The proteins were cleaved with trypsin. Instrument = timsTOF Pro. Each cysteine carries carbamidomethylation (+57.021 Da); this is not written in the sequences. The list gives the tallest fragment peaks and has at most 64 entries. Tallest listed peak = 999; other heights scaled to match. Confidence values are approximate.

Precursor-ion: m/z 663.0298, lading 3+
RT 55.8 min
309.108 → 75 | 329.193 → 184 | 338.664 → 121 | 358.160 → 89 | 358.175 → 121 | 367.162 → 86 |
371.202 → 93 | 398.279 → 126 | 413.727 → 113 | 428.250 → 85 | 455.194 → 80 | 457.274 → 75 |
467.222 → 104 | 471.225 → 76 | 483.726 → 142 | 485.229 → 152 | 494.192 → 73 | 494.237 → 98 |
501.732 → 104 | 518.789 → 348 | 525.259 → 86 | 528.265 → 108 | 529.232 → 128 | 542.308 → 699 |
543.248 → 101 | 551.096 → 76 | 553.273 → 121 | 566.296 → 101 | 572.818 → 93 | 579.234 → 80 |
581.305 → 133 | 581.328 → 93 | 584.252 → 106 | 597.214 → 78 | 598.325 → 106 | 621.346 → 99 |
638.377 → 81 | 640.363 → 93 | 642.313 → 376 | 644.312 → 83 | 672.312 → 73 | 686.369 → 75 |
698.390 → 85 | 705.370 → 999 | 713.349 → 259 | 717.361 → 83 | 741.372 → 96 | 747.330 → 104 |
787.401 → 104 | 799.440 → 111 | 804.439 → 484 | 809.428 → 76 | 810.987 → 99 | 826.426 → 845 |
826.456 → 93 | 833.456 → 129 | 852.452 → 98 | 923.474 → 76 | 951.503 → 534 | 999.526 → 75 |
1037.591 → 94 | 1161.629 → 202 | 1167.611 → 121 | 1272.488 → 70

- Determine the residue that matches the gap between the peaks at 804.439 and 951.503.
  Difference 147.064, in line with phenylalanine (F) (residue mass 147.068).

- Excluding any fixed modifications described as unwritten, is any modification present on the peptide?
  The answer is no.

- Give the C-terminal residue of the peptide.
  That is arginine (R).

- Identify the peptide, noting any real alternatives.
  AINDAVELPIFVYNVPGR
Probability correct: 0.99

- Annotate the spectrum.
  705.370: y6
826.426: b8
542.308: y5
951.503: y8
804.439: y7
713.349: b7
1161.629: y10
329.193: y3
485.229: b5
467.222: b5-H2O
787.401: y7-NH3
566.296: b6-H2O
572.818: y10-NH3²⁺
581.328: y10²⁺
923.474: b9

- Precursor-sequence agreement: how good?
  That is an error of +5.1 ppm, since the calculated m/z is 663.0264.

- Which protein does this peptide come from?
  4-hydroxy-tetrahydrodipicolinate synthase (dapA, Q9A900), residues 124 to 141.

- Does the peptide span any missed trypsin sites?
  No, none.

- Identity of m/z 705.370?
  Assignment for m/z 705.370: y6, i.e. the last 6 residues (YNVPGR), charge 1+.